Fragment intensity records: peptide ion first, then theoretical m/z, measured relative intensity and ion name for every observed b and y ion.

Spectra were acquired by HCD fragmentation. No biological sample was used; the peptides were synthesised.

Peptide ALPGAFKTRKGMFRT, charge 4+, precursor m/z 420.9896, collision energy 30
> 748.911, 1 "y13++"
> 739.392, 1 "y6"
> 700.385, 47 "y12++"
> 671.874, 11 "y11++"
> 636.356, 13 "y10++"
> 611.297, 1 "y5"
> 562.821, 9 "y9++"
> 537.305, 2 "y14+++"
> 499.610, 100 "y13+++"
> 498.774, 7 "y8++"
> 467.259, 16 "y12+++"
> 448.252, 4 "y11+++"
> 448.250, 4 "y7++"
> 424.573, 2 "y10+++"
> 423.235, 1 "y3"
> 375.550, 1 "y9+++"
> 332.852, 1 "y8+++"
> 276.167, 1 "y2"
> 185.128, 8 "b2"
> 120.066, 2 "y1"

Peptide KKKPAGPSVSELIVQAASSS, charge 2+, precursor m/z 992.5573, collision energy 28
> 1434.868, 9 "b14"
> 1335.799, 13 "b13"
> 1222.715, 5 "b12"
> 1109.631, 4 "b11"
> 980.589, 2 "b10"
> 940.036, 31 "b19++"
> 928.510, 4 "y19++"
> 896.520, 54 "b18++"
> 893.557, 7 "b9"
> 875.483, 1 "y9"
> 853.004, 100 "b17++"
> 817.485, 83 "b16++"
> 794.488, 1 "b8"
> 781.967, 52 "b15++"
> 762.399, 2 "y8"
> 717.938, 27 "b14++"
> 668.403, 21 "b13++"
> 649.315, 7 "y7"
> 611.861, 11 "b12++"
> 610.404, 3 "b6"
> 555.319, 1 "b11++"
> 553.382, 4 "b5"
> 550.247, 15 "y6"
> 422.188, 6 "y5"
> 385.292, 11 "b3"
> 351.151, 2 "y4"
> 280.114, 3 "y3"
> 257.197, 9 "b2"
> 193.082, 3 "y2"

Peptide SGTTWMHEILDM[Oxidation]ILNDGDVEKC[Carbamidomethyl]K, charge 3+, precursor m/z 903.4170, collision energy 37
> 1282.595, 37 "y21++"
> 1271.573, 35 "b11"
> 1177.552, 54 "y10"
> 1064.468, 100 "y9"
> 1043.462, 69 "b9"
> 930.377, 92 "b8"
> 835.398, 79 "y7"
> 663.349, 63 "y5"
> 636.290, 42 "b11++"
> 589.280, 49 "y10++"
> 564.281, 53 "y4"
> 435.238, 59 "y3"
> 307.143, 71 "y2"
> 147.113, 65 "y1"

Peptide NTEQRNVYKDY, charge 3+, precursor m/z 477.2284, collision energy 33
> 743.343, 9 "b6"
> 658.318, 25 "y10++"
> 629.300, 9 "b5"
> 624.802, 9 "b10++"
> 607.794, 42 "y9++"
> 588.266, 54 "y4"
> 543.272, 42 "y8++"
> 479.243, 19 "y7++"
> 425.203, 62 "y3"
> 297.108, 36 "y2"
> 216.098, 22 "b2"
> 182.081, 100 "y1"

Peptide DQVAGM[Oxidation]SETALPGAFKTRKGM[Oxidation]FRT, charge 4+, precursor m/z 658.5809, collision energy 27
> 1007.531, 17 "y18++"
> 1006.415, 3 "b10"
> 964.015, 7 "y17++"
> 899.493, 20 "y16++"
> 848.969, 19 "y15++"
> 813.451, 16 "y14++"
> 796.744, 21 "y22+++"
> 763.721, 34 "y21+++"
> 756.909, 100 "y13++"
> 740.042, 19 "y20+++"
> 721.035, 8 "y19+++"
> 708.382, 6 "y12++"
> 672.023, 6 "y18+++"
> 644.353, 2 "y10++"
> 599.998, 3 "y16+++"
> 542.636, 3 "y14+++"
> 506.771, 2 "y8++"
> 504.942, 26 "y13+++"
> 414.198, 5 "b4"
> 343.161, 22 "b3"
> 244.093, 72 "b2"
> 120.066, 19 "y1"

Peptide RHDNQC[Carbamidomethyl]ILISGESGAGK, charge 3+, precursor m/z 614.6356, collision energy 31
> 1037.495, 22 "b8"
> 1031.573, 6 "y11"
> 924.410, 25 "b7"
> 918.489, 44 "y10"
> 811.326, 32 "b6"
> 805.405, 61 "y9"
> 692.321, 100 "y8"
> 651.296, 18 "b5"
> 605.289, 32 "y7"
> 575.793, 3 "b9++"
> 548.267, 3 "y6"
> 523.237, 6 "b4"
> 519.251, 26 "b8++"
> 462.709, 40 "b7++"
> 419.225, 16 "y5"
> 409.194, 7 "b3"
> 406.167, 80 "b6++"
> 403.206, 8 "y9++"
> 332.193, 10 "y4"
> 326.152, 13 "b5++"
> 275.171, 6 "y3"
> 204.134, 9 "y2"
> 147.113, 2 "y1"